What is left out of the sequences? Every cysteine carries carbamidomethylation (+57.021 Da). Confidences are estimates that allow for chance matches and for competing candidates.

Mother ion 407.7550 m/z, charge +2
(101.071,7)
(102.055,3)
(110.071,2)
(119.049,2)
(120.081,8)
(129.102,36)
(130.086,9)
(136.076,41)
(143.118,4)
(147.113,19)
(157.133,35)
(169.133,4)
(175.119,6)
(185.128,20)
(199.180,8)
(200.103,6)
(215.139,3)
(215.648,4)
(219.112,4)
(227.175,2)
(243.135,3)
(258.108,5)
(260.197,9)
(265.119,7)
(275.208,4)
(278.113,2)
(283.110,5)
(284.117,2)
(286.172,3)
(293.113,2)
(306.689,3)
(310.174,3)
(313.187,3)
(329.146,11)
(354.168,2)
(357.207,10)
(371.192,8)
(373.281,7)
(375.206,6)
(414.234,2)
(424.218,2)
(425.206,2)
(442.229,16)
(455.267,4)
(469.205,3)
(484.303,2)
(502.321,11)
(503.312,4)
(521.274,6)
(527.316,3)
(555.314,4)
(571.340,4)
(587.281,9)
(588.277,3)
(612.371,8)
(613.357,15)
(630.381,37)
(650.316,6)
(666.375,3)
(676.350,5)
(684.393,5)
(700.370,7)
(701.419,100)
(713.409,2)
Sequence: IAQELIK (prob. 50%); LAQELLK (prob. 50%)
Leucine and isoleucine cannot be told apart here.
Neutral mass: 813.495 Da
Fragment matches (top candidate): {"101.071": "imm(Q)", "102.055": "imm(E)", "129.102": "y1-H2O+", "130.086": "y1-NH3+", "147.113": "y1+", "157.133": "a2+", "185.128": "b2+", "199.180": "internal LI-CO", "200.103": "internal AQ", "215.139": "internal EL-CO", "227.175": "internal LI", "243.135": "internal EL", "258.108": "internal QE", "260.197": "y2+", "306.689": "y5-H2O++", "313.187": "b3+", "329.146": "internal AQE", "371.192": "internal QEL", "373.281": "y3+", "414.234": "a4+", "424.218": "b4-H2O+", "425.206": "b4-NH3+", "442.229": "b4+", "502.321": "y4+", "527.316": "a5+", "555.314": "b5+", "612.371": "y5-H2O+", "613.357": "y5-NH3+", "630.381": "y5+", "684.393": "y6-NH3+", "701.419": "y6+"}

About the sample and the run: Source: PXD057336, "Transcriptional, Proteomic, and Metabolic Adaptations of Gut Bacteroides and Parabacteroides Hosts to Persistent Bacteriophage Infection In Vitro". enzyme=trypsin. Fragmentation: HCD; instrument: Orbitrap Exploris 480.